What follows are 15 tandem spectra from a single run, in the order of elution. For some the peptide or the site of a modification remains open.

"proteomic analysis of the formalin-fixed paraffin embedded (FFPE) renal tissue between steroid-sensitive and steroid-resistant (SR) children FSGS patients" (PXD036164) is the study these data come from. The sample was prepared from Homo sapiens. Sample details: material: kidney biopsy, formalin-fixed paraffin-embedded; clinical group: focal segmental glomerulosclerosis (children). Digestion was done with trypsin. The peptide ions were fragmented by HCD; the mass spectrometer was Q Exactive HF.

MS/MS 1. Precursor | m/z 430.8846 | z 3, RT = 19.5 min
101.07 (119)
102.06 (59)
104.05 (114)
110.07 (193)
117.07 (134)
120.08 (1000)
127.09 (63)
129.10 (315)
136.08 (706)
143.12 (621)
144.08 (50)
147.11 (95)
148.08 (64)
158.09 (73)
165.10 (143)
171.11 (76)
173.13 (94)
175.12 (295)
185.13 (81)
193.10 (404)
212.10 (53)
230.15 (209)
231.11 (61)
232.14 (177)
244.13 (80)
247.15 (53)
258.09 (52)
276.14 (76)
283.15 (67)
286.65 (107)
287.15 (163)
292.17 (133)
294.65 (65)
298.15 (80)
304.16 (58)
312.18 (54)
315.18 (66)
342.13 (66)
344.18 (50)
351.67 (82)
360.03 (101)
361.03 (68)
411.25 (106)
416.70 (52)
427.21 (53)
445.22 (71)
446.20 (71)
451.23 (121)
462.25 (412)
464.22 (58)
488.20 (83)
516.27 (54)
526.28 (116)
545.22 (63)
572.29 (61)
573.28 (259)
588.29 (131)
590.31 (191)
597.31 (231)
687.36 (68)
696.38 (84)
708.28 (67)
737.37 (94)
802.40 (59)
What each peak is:
- 175.12: y1 +R
- 312.18: y2 +H
- 411.25: y3 +V
- 526.28: y4 +D
- 597.31: y5 +A
- 696.38: y6 +V
- 464.22: b4
- 158.09: y1-NH3
- 446.20: b4-H2O
- 193.10: a1
- 292.17: a2
- 104.05: imm(M)
- 110.07: imm(H)
- 136.08: imm(Y)
Rank 1: [Carbamidomethyl]-YVGSMVADVHR
Match probability: 0.70
Other candidates: none in contention

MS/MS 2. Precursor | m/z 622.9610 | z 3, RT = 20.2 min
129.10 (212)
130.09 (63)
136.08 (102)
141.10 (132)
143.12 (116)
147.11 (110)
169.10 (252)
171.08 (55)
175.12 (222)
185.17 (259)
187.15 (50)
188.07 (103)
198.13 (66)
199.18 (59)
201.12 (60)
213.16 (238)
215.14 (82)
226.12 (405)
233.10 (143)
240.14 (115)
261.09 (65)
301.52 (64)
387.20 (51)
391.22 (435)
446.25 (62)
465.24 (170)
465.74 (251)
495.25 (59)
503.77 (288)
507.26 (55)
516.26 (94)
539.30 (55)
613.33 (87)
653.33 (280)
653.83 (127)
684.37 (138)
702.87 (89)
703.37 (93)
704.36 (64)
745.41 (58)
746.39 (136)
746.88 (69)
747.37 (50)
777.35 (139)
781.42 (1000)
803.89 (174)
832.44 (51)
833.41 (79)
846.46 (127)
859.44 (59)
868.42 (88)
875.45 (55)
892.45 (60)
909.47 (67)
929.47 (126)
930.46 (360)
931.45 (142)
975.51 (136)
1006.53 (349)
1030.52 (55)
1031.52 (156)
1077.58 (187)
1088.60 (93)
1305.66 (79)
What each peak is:
- 175.12: y1 +R
- 745.41: y6
- 846.46: y7 +T
- 975.51: y8 +E
- 1088.60: y9 +L
- 1305.66: y11 +GC[Carbamidomethyl]
- 653.33: y11^2
- 702.87: y12^2 +V
- 746.39: y13^2 +S
- 803.89: y14^2 +D
- 868.42: y15^2 +E
- 261.09: b2 +ME
- 233.10: a2
- 703.37: y12^2+i
Rank 1: MEDSVGC[Carbamidomethyl]LETAEEVK[Methyl]R
Match probability: 0.50
Other candidates: MEDSVGC[Carbamidomethyl]LETAEE[Methyl]VKR (0.20); MEDSVGC[Carbamidomethyl]LETAE[Methyl]EVKR (0.20)

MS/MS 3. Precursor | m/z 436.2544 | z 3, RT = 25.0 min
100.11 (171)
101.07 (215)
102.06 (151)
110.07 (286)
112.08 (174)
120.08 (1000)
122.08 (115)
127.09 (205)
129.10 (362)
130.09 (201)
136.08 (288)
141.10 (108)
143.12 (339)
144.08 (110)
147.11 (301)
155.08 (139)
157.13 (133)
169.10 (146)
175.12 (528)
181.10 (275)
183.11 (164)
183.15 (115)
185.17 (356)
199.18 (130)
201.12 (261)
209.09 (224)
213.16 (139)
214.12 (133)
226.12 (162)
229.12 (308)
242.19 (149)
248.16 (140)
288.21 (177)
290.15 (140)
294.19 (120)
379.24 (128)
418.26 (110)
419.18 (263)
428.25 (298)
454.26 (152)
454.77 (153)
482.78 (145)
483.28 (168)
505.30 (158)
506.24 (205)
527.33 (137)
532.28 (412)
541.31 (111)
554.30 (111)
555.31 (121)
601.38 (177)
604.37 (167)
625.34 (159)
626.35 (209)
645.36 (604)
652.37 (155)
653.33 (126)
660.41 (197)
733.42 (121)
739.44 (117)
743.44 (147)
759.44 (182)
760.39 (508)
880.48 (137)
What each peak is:
- 147.11: y1 +K
- 248.16: y2 +T
- 418.26: y4 +GL
- 505.30: y5 +S
- 652.37: y6 +F
- 554.30: y10^2
- 428.25: b4
- 527.33: b5 +V
- 129.10: y1-H2O
- 130.09: y1-NH3
- 201.12: y4-NH3^2
- 183.11: b2-NH3
- 101.07: imm(Q)
- 120.08: imm(F)
Rank 1: GK[Methyl]LDVQFSGLTK
Match probability: 0.75
Other candidates: GKLD[Methyl]VQFSGLTK (0.10)

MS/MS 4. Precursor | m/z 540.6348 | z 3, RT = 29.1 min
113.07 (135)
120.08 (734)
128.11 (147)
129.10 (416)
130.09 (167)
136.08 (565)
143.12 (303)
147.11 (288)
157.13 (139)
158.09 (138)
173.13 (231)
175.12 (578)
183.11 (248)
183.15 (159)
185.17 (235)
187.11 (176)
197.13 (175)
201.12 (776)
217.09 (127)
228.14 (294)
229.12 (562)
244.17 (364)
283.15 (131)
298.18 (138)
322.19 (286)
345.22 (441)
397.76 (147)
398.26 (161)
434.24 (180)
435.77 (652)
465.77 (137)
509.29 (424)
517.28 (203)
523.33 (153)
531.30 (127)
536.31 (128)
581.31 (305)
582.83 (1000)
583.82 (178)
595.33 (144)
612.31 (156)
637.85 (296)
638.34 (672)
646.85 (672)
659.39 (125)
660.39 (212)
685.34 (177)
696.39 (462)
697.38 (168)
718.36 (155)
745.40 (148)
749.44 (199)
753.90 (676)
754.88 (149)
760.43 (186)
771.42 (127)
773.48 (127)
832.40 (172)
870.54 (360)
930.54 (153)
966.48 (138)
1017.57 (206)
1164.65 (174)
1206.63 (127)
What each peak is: -
Rank 1: not identified

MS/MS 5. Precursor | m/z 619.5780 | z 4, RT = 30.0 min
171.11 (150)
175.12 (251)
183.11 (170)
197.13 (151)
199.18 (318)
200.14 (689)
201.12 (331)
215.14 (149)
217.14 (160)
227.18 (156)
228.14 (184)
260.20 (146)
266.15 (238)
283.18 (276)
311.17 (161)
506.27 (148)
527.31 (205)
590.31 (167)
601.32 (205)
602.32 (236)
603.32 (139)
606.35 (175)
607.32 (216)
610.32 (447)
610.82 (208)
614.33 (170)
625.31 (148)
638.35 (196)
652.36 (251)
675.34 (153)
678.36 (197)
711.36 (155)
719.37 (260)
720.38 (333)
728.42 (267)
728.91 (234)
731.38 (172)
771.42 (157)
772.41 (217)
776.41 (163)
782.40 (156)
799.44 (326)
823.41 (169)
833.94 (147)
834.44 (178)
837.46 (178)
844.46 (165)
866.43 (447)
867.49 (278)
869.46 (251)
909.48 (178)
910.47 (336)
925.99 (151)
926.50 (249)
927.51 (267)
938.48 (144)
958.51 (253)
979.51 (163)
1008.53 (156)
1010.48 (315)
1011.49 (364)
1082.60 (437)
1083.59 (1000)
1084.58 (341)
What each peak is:
- 638.35: y11^2
- 833.94: y14^2 +DIY
- 869.46: y15^2 +A
- 925.99: y16^2 +L
- 228.14: b2 +NI
- 201.12: y2-NH3
- 711.36: y12-NH3^2
- 200.14: a2
- 834.44: y14^2+i
- 926.50: y16^2+i
Rank 1: NIDNPALADIYTEHAH[Carbamidomethyl]QVVVAK
Match probability: 0.20
Other candidates: NIDNPALADIYTEH[Carbamidomethyl]AHQVVVAK (0.20)

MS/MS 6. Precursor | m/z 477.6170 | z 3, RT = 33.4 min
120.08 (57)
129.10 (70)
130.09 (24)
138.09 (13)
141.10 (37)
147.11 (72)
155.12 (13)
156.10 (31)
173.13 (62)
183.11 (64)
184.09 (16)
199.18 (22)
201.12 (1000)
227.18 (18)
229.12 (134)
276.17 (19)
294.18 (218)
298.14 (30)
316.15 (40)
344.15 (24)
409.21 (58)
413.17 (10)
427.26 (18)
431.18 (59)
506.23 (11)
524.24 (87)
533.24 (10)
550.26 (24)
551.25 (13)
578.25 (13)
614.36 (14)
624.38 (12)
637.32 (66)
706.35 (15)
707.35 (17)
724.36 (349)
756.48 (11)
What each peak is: -
Rank 1: no confident match

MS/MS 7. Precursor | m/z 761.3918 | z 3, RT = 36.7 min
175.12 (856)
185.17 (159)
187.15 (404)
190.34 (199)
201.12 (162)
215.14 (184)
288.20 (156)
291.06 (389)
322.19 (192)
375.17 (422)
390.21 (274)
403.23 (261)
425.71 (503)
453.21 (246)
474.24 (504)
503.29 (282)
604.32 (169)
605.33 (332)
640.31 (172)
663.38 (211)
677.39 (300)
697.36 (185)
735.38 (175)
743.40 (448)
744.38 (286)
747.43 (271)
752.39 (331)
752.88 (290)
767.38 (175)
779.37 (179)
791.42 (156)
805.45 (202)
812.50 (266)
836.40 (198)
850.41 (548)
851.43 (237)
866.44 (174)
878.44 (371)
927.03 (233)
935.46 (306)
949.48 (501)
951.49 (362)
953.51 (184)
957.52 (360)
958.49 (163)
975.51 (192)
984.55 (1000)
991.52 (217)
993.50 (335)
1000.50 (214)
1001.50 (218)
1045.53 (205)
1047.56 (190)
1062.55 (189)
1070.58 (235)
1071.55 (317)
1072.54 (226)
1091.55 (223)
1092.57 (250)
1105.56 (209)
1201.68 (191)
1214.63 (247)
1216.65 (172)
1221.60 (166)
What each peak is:
- 403.23: y4
- 663.38: y6 +FI
- 1091.55: y10
- 850.41: b7
- 425.71: b7^2
- 949.48: b8 +V
- 1062.55: b9 +L
- 201.12: y2-NH3
- 1045.53: b9-NH3
Rank 1: LGEH[Carbamidomethyl]NIEVLEGNEQFINAAK
Match probability: 0.25
Other candidates: [Carbamidomethyl]-LGEHNIEVLEGNEQFINAAK (0.10)

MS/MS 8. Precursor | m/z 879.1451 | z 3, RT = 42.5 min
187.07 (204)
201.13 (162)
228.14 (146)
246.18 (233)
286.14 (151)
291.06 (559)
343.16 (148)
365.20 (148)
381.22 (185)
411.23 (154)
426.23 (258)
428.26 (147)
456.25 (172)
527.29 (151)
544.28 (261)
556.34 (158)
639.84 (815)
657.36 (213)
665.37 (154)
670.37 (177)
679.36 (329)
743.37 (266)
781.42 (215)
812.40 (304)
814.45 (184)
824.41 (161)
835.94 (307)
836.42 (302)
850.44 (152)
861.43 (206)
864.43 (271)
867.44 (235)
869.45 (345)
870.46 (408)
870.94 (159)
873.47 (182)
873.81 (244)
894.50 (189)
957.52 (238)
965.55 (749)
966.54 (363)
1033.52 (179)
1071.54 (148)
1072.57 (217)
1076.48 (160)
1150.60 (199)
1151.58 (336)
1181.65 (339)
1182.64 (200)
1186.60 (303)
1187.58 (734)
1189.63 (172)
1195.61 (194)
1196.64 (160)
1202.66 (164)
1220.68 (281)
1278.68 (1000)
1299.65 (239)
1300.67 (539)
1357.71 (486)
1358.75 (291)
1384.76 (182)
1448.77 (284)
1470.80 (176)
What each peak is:
- 246.18: y2 +VK
- 824.41: y7
- 1278.68: y11
- 639.84: y11^2
- 835.94: y15^2
- 426.23: b4
- 781.42: b7 +LQN
- 894.50: b8 +L
- 965.55: b9 +A
- 1220.68: b12 +PGT
- 1357.71: b13 +H
- 679.36: b13^2
- 1195.61: b22^2
- 1189.63: y22-H2O^2
- 1202.66: b12-H2O
- 1186.60: b22-H2O^2
- 873.47: precursor-NH3^3
Rank 1: K[Methyl]PADLQNLAPGTHPPFITFNSEVK
Match probability: 0.30
Other candidates: KPAD[Methyl]LQNLAPGTHPPFITFNSEVK (0.10)

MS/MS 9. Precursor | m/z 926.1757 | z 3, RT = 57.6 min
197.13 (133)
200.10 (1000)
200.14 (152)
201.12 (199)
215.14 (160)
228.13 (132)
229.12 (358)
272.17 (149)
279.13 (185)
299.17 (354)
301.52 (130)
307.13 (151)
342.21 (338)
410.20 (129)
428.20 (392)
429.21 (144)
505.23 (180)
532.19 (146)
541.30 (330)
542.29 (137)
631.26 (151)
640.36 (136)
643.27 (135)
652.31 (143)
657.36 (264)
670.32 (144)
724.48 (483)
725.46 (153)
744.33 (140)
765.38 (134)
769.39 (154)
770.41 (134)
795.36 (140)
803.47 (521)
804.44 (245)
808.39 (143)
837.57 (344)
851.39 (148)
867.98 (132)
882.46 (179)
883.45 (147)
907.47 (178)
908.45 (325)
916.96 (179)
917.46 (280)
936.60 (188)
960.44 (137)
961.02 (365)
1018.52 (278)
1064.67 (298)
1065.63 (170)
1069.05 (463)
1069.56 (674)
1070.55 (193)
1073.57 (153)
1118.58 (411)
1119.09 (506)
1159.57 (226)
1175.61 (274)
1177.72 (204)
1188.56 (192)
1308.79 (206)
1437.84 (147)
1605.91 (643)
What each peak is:
- 724.48: y7
- 837.57: y8 +L
- 936.60: y9 +V
- 1064.67: y10 +Q
- 1308.79: y12 +MI
- 1437.84: y13 +E
- 1605.91: y15 +PA
- 803.47: y15^2
- 867.98: y16^2 +E
- 961.02: y18^2 +GE
- 1018.52: y19^2 +D
- 1069.05: y20^2 +T
- 1118.58: y21^2 +V
- 200.10: b2 +AQ
- 299.17: b3 +V
- 541.30: b5 +EI
- 640.36: b6 +V
- 410.20: b4-H2O
- 670.32: int(PAEMIQ)
- 1069.56: y20^2+i
Rank 1: AQVEIVTDGEEPAEMIQVLGPK[Methyl]PALK
Match probability: 0.35
Other candidates: none in contention

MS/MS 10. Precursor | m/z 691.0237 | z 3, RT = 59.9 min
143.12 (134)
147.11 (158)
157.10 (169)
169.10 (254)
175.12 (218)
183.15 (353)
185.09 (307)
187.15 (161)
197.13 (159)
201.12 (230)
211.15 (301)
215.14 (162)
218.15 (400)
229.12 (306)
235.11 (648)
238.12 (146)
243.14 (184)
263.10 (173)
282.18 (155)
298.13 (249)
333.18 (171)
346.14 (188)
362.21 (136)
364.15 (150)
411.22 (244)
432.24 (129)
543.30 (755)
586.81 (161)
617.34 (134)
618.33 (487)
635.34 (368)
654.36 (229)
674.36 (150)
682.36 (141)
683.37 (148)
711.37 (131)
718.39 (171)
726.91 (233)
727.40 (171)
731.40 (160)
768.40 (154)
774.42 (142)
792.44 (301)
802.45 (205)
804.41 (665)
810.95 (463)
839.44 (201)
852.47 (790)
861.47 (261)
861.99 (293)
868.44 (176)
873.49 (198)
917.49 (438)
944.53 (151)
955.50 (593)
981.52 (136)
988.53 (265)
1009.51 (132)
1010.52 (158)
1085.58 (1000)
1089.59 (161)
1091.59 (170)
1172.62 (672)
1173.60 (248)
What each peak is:
- 147.11: y1 +K
- 362.21: y4 +SAG
- 654.36: y13^2
- 768.40: y15^2 +DL
- 263.10: b2 +DF
- 364.15: b3 +T
- 346.14: b3-H2O
- 235.11: a2
Rank 1: DFTATDLSEFAAK[Carbamidomethyl]AALSAGK
Match probability: 0.20
Other candidates: DFTATDLSE[Carbamidomethyl]FAAKAALSAGK (0.15)

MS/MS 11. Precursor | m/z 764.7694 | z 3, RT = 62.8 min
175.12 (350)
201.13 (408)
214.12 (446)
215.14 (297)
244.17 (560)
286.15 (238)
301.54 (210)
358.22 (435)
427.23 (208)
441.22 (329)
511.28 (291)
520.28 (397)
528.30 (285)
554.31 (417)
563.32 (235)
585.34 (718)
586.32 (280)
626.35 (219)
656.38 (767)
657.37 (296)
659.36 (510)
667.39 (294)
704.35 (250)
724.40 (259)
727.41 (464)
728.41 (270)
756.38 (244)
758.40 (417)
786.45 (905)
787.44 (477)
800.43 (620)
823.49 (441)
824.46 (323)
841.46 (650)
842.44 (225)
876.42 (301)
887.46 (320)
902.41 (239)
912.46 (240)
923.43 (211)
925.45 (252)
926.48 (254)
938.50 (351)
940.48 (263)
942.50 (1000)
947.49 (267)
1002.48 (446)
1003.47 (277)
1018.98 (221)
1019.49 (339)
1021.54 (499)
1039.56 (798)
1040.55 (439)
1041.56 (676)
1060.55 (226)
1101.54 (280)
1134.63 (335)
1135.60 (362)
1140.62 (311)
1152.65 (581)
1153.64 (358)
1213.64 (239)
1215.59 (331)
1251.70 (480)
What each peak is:
- 244.17: y2 +PK
- 358.22: y3 +N
- 528.30: y5 +GL
- 585.34: y6 +G
- 656.38: y7 +A
- 727.41: y8 +A
- 841.46: y9 +N
- 942.50: y10 +T
- 1041.56: y11 +V
- 1140.62: y12 +V
- 441.22: b3 +VFH[Carbamidomethyl]
- 554.31: b4 +L
- 667.39: b5 +L
- 724.40: b6 +G
- 823.49: b7 +V
- 938.50: b8 +D
- 1039.56: b9 +T
- 520.28: b9^2
- 1152.65: b10 +L
- 1251.70: b11 +V
- 626.35: b11^2
- 511.28: y5-NH3
- 1021.54: b9-H2O
- 1134.63: b10-H2O
- 201.13: int(VT)
- 215.14: int(TL)
Rank 1: VFH[Carbamidomethyl]LLGVDTLVVTNAAGGLNPK
Match probability: 0.60
Other candidates: [Carbamidomethyl]-VFHLLGVDTLVVTNAAGGLNPK (0.10)

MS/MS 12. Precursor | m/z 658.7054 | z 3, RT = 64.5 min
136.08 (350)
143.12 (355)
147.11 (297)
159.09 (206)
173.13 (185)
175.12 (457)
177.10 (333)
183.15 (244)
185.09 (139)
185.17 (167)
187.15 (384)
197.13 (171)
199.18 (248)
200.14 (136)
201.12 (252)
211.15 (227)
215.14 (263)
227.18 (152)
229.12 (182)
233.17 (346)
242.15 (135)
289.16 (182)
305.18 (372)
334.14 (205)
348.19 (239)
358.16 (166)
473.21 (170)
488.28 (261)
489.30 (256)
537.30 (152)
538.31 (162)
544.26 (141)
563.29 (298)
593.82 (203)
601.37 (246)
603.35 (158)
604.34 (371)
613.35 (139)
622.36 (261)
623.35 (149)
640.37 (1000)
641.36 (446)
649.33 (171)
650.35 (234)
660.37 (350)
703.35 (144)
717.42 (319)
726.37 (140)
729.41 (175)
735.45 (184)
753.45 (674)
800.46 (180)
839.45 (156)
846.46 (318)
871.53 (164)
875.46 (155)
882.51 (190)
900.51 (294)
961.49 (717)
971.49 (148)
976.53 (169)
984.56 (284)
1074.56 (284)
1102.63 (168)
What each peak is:
- 147.11: y1 +K
- 305.18: y3 +GT
- 489.30: y5 +AI
- 604.34: y6 +D
- 717.42: y7 +L
- 846.46: y8 +E
- 961.49: y9 +D
- 1074.56: y10 +I
- 640.37: b6
- 753.45: b7 +I
- 900.51: b8 +F
- 201.12: y4-NH3^2
- 622.36: b6-H2O
- 623.35: b6-NH3
- 735.45: b7-H2O
- 882.51: b8-H2O
- 242.15: int(AIG)
- 358.16: int(IDE)
Rank 1: EK[Methyl]APSIIFIDELDAIGTK
Match probability: 0.60
Other candidates: E[Methyl]KAPSIIFIDELDAIGTK (0.25)

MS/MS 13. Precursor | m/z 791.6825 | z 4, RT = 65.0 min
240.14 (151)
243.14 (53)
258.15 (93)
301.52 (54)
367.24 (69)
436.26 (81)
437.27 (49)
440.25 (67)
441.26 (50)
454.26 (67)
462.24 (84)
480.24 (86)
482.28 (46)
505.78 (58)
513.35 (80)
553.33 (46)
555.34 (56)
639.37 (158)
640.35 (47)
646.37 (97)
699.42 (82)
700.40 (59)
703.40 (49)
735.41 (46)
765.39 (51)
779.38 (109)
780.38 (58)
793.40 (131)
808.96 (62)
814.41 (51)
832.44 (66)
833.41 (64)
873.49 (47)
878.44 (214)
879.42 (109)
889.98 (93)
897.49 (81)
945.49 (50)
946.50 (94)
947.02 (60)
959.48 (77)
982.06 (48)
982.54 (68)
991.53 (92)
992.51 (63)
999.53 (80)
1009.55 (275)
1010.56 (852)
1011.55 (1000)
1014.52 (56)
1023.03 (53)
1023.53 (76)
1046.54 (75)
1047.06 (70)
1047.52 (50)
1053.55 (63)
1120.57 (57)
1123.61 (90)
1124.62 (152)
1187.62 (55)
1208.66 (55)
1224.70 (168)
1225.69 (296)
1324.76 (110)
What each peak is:
- 513.35: y4
- 639.37: y11^2
- 889.98: y15^2
- 982.06: y17^2 +AL
- 258.15: b2 +K[Methyl]D
- 959.48: b10
- 480.24: b10^2
- 992.51: b19^2
- 240.14: b2-H2O
- 878.44: b17-H2O^2
Rank 1: K[Methyl]DGNASGTTLLEALDC[Carbamidomethyl]ILPPTRPTDKPLR
Match probability: 0.30
Other candidates: KD[Methyl]GNASGTTLLEALDC[Carbamidomethyl]ILPPTRPTDKPLR (0.10)

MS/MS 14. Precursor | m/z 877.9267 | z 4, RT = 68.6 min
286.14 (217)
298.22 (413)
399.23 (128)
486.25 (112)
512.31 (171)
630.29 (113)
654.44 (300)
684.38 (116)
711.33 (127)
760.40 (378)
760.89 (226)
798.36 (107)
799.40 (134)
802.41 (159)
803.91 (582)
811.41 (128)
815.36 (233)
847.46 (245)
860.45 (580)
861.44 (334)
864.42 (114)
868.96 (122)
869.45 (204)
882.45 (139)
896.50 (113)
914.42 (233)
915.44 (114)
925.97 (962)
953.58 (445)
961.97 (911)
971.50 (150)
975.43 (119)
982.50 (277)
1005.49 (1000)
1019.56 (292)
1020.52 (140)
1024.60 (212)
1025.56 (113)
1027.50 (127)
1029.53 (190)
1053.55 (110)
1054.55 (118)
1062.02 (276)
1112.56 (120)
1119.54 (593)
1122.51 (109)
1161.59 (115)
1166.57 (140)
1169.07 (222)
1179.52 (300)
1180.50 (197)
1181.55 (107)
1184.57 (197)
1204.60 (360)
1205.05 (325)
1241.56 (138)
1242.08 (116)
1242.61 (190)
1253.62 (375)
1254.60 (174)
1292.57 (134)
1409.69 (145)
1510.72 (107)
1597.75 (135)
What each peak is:
- 847.46: y7
- 760.40: y14^2
- 803.91: y15^2 +S
- 860.45: y16^2 +L
- 925.97: y17^2 +M
- 982.50: y18^2 +I
- 815.36: b9
- 914.42: b10 +V
- 1027.50: b11 +L
- 1181.55: b13-H2O
- 286.14: int(DVA)
Rank 1: AEGSDVANAVLDGADC[Carbamidomethyl]IMLSGETAK[Methyl]GDYPLEAVR
Match probability: 0.25
Other candidates: AEGSDVANAVLDGADC[Carbamidomethyl]IMLSGETAKGD[Methyl]YPLEAVR (0.05); AEGSDVANAVLDGADC[Carbamidomethyl]IMLSGE[Methyl]TAKGDYPLEAVR (0.05)

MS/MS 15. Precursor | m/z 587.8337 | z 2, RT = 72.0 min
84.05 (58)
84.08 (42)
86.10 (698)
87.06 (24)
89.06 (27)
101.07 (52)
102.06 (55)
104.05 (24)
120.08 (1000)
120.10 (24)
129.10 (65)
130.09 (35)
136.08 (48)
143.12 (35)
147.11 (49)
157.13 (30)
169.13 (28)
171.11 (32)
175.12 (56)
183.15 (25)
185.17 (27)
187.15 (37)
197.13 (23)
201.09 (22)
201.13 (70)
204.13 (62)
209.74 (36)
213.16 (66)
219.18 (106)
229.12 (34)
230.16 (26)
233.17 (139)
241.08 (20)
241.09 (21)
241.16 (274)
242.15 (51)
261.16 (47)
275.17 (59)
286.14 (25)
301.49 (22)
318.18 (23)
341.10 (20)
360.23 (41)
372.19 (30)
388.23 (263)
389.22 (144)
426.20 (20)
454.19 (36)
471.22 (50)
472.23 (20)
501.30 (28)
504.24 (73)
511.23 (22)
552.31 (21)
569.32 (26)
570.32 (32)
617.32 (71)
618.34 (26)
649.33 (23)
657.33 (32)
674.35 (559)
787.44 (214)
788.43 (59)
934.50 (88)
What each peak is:
- 147.11: y1 +K
- 204.13: y2 +G
- 275.17: y3 +A
- 389.22: y4 +N
- 504.24: y5 +D
- 617.32: y6 +L
- 674.35: y7 +G
- 787.44: y8 +L
- 934.50: y9 +F
- 241.16: b2 +[Formyl]-LV
- 388.23: b3 +F
- 501.30: b4 +L
- 129.10: y1-H2O
- 130.09: y1-NH3
- 372.19: y4-NH3
- 657.33: y7-NH3
- 213.16: a2
- 360.23: a3
- 143.12: int(LG-CO)
- 171.11: int(LG)
- 233.17: int(FL-CO)
- 261.16: int(FL)
- 286.14: int(GLD)
- 318.18: int(FLG)
- 84.08: imm(K-NH3)
- 86.10: imm(L/I)
- 87.06: imm(N)
- 120.08: imm(F)
Rank 1: [Formyl]-LVFLGLDNAGK
Match probability: 0.90
Other candidates: none in contention